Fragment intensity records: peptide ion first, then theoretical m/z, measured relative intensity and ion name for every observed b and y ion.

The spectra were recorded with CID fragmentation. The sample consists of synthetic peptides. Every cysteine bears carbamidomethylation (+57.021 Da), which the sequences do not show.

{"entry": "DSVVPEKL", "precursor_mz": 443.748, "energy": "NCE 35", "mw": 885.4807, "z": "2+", "Mz": [132.102, 203.066, 260.197, 302.135, 342.718, 378.200, 386.234, 389.239, 401.203, 486.292, 498.256, 585.361, 627.298, 684.429, 755.393], "ab": [20, 30, 30, 130, 20, 90, 70, 10, 440, 1000, 10, 290, 30, 90, 80], "annotation": ["y(1)", "b(2)", "y(2)", "b(3)", "y(6)(2+)", "b(7)(2+)", "y(7)(2+)", "y(3)", "b(4)", "y(4)", "b(5)", "y(5)", "b(6)", "y(6)", "b(7)"]}

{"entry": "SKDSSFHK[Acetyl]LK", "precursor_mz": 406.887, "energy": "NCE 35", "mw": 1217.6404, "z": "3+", "Mz": [147.113, 216.134, 260.197, 284.184, 331.161, 357.719, 395.180, 401.235, 430.302, 444.751, 480.233, 502.264, 505.225, 536.775, 566.311, 567.361, 652.294, 714.430, 801.462], "ab": [20, 70, 30, 130, 50, 40, 160, 80, 140, 270, 40, 1000, 20, 70, 40, 120, 30, 30, 20], "annotation": ["y(1)", "b(2)", "y(2)", "y(4)(2+)", "b(3)", "y(5)(2+)", "b(7)(2+)", "y(6)(2+)", "y(3)", "y(7)(2+)", "b(8)(2+)", "y(8)(2+)", "b(5)", "b(9)(2+)", "y(9)(2+)", "y(4)", "b(6)", "y(5)", "y(6)"]}

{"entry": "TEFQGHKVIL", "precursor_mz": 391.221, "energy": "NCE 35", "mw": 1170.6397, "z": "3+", "Mz": [132.102, 231.098, 245.186, 305.208, 333.719, 464.238, 471.282, 472.349, 520.780, 535.803, 666.430], "ab": [20, 230, 20, 30, 20, 30, 1000, 490, 80, 240, 30], "annotation": ["y(1)", "b(2)", "y(2)", "y(5)(2+)", "y(6)(2+)", "b(8)(2+)", "y(8)(2+)", "y(4)", "b(9)(2+)", "y(9)(2+)", "y(6)"]}

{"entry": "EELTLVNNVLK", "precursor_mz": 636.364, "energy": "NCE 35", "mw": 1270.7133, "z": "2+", "Mz": [259.092, 260.197, 359.265, 372.177, 450.779, 473.224, 507.321, 571.843, 586.308, 587.351, 685.377, 686.420, 799.420, 900.551, 913.463, 1012.531, 1013.635, 1125.615], "ab": [70, 70, 40, 60, 50, 180, 120, 30, 140, 960, 120, 1000, 500, 440, 30, 50, 170, 60], "annotation": ["b(2)", "y(2)", "y(3)", "b(3)", "y(8)(2+)", "b(4)", "y(9)(2+)", "y(10)(2+)", "b(5)", "y(5)", "b(6)", "y(6)", "b(7)", "y(8)", "b(8)", "b(9)", "y(9)", "b(10)"]}

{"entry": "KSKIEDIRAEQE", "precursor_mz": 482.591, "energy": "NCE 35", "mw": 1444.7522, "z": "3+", "Mz": [148.060, 276.119, 351.195, 457.313, 476.199, 521.306, 586.356, 615.820, 632.300, 649.857, 659.336, 701.383, 745.384], "ab": [62, 31, 47, 16, 78, 31, 297, 31, 62, 1000, 281, 31, 31], "annotation": ["y(1)", "y(2)", "b(6)(2+)", "b(4)", "y(4)", "b(9)(2+)", "b(5)", "y(10)(2+)", "y(5)", "b(11)(2+)", "y(11)(2+)", "b(6)", "y(6)"]}

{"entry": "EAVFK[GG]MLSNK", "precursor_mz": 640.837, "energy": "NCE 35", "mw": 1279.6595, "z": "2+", "Mz": [201.087, 261.156, 300.155, 348.188, 410.705, 417.729, 447.224, 461.272, 467.247, 491.263, 510.763, 540.797, 567.784, 576.316, 592.312, 689.362, 820.402, 834.450, 933.486, 981.519, 1020.518, 1080.587, 1134.561, 1151.624], "ab": [90, 230, 130, 880, 10, 70, 80, 440, 10, 780, 20, 870, 60, 110, 1000, 200, 130, 630, 490, 650, 210, 130, 110, 10], "annotation": ["b(2)", "y(2)", "b(3)", "y(3)", "b(6)(2+)", "y(6)(2+)", "b(4)", "y(4)", "b(7)(2+)", "y(7)(2+)", "b(8)(2+)", "y(8)(2+)", "b(9)(2+)", "y(9)(2+)", "y(5)", "b(5)", "b(6)", "y(6)", "b(7)", "y(7)", "b(8)", "y(8)", "b(9)", "y(9)"]}

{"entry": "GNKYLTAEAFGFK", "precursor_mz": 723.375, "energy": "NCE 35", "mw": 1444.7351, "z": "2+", "Mz": [294.181, 300.167, 351.203, 435.721, 463.230, 498.271, 548.277, 569.308, 576.314, 637.843, 650.322, 677.362, 694.864, 698.351, 748.399, 769.388, 870.436, 877.441, 948.479, 983.520, 1095.547, 1146.583, 1152.568, 1274.678, 1299.637], "ab": [20, 50, 60, 20, 260, 90, 40, 160, 250, 300, 20, 120, 120, 170, 60, 340, 840, 70, 40, 1000, 50, 860, 30, 20, 50], "annotation": ["y(2)", "b(3)", "y(3)", "y(8)(2+)", "b(4)", "y(4)", "b(10)(2+)", "y(5)", "b(5)", "y(11)(2+)", "b(12)(2+)", "b(6)", "y(12)(2+)", "y(6)", "b(7)", "y(7)", "y(8)", "b(8)", "b(9)", "y(9)", "b(10)", "y(10)", "b(11)", "y(11)", "b(12)"]}

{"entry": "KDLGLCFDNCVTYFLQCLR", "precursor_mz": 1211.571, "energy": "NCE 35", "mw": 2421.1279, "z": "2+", "Mz": [357.213, 414.235, 448.234, 527.319, 576.292, 680.331, 687.349, 689.376, 834.418, 836.445, 867.387, 948.416, 949.445, 999.508, 1004.958, 1033.468, 1063.488, 1067.973, 1090.010, 1100.556, 1147.524, 1199.624, 1223.518, 1322.587, 1359.655, 1423.634, 1473.698, 1586.698, 1588.725, 1733.766, 1735.793, 1846.850, 1895.824, 1974.909], "ab": [20, 20, 130, 100, 250, 10, 70, 380, 90, 740, 10, 10, 620, 530, 10, 20, 100, 20, 30, 850, 70, 200, 20, 160, 310, 110, 1000, 160, 430, 90, 350, 80, 250, 40], "annotation": ["b(3)", "b(4)", "y(3)", "b(5)", "y(4)", "y(10)(2+)", "b(6)", "y(5)", "b(7)", "y(6)", "b(14)(2+)", "y(14)(2+)", "b(8)", "y(7)", "y(15)(2+)", "y(16)(2+)", "b(9)", "b(17)(2+)", "y(17)(2+)", "y(8)", "y(18)(2+)", "y(9)", "b(10)", "b(11)", "y(10)", "b(12)", "y(11)", "b(13)", "y(12)", "b(14)", "y(13)", "b(15)", "y(14)", "b(16)"]}

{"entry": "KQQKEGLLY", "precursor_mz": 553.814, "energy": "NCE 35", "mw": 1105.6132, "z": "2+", "Mz": [182.081, 257.161, 295.165, 321.682, 350.193, 385.219, 406.735, 408.249, 425.737, 463.277, 465.271, 489.766, 513.314, 594.313, 642.357, 699.378, 722.408, 812.462, 850.467, 925.547, 978.525], "ab": [190, 200, 550, 20, 70, 300, 110, 50, 20, 1000, 20, 230, 280, 50, 90, 70, 260, 750, 410, 160, 530], "annotation": ["y(1)", "b(2)", "y(2)", "b(5)(2+)", "b(6)(2+)", "b(3)", "b(7)(2+)", "y(3)", "y(7)(2+)", "b(8)(2+)", "y(4)", "y(8)(2+)", "b(4)", "y(5)", "b(5)", "b(6)", "y(6)", "b(7)", "y(7)", "b(8)", "y(8)"]}

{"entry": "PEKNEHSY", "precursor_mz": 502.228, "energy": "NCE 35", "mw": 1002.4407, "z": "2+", "Mz": [182.081, 227.103, 269.113, 355.198, 368.175, 389.180, 406.172, 411.691, 453.701, 469.241, 535.215, 598.283, 649.258, 735.342, 777.353, 906.395], "ab": [120, 320, 280, 120, 320, 80, 120, 1000, 80, 40, 40, 80, 200, 480, 520, 160], "annotation": ["y(1)", "b(2)", "y(2)", "b(3)", "b(6)(2+)", "y(6)(2+)", "y(3)", "b(7)(2+)", "y(7)(2+)", "b(4)", "y(4)", "b(5)", "y(5)", "b(6)", "y(6)", "y(7)"]}

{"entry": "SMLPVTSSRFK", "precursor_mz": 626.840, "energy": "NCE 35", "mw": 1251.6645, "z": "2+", "Mz": [219.080, 294.181, 332.164, 429.217, 461.261, 480.253, 517.803, 528.285, 537.314, 553.787, 583.324, 725.394, 824.462, 921.515, 959.498, 1034.599, 1106.566], "ab": [100, 33, 50, 17, 1000, 17, 367, 50, 100, 33, 33, 233, 67, 617, 17, 33, 33], "annotation": ["b(2)", "y(2)", "b(3)", "b(4)", "y(8)(2+)", "b(9)(2+)", "y(9)(2+)", "b(5)", "y(4)", "b(10)(2+)", "y(10)(2+)", "y(6)", "y(7)", "y(8)", "b(9)", "y(9)", "b(10)"]}

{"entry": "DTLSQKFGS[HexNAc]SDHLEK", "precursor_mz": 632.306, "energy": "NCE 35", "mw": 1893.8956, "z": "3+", "Mz": [217.082, 263.653, 276.155, 330.166, 337.179, 389.239, 410.714, 417.198, 439.224, 526.298, 538.249, 545.257, 584.280, 611.783, 641.325, 673.352, 675.830, 728.357, 739.860, 753.839, 783.376, 810.381, 820.420, 839.918, 874.902, 877.441, 890.442, 1018.469, 1075.490, 1167.553], "ab": [90, 10, 50, 40, 10, 30, 20, 60, 20, 350, 60, 70, 40, 100, 30, 50, 180, 60, 300, 10, 790, 80, 90, 1000, 110, 50, 30, 20, 20, 110], "annotation": ["b(2)", "y(4)(2+)", "y(2)", "b(3)", "b(6)(2+)", "y(3)", "b(7)(2+)", "b(4)", "b(8)(2+)", "y(4)", "y(8)(2+)", "b(5)", "b(9)(2+)", "y(9)(2+)", "y(5)", "b(6)", "y(10)(2+)", "y(6)", "y(11)(2+)", "b(12)(2+)", "y(12)(2+)", "b(13)(2+)", "b(7)", "y(13)(2+)", "b(14)(2+)", "b(8)", "y(14)(2+)", "y(7)", "y(8)", "b(9)"]}

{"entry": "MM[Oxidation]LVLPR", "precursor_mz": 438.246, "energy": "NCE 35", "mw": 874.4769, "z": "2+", "Mz": [175.119, 272.172, 279.083, 372.725, 385.256, 392.167, 484.324, 491.236, 597.408, 604.320, 744.444], "ab": [20, 170, 370, 160, 340, 240, 400, 150, 1000, 70, 80], "annotation": ["y(1)", "y(2)", "b(2)", "y(6)(2+)", "y(3)", "b(3)", "y(4)", "b(4)", "y(5)", "b(5)", "y(6)"]}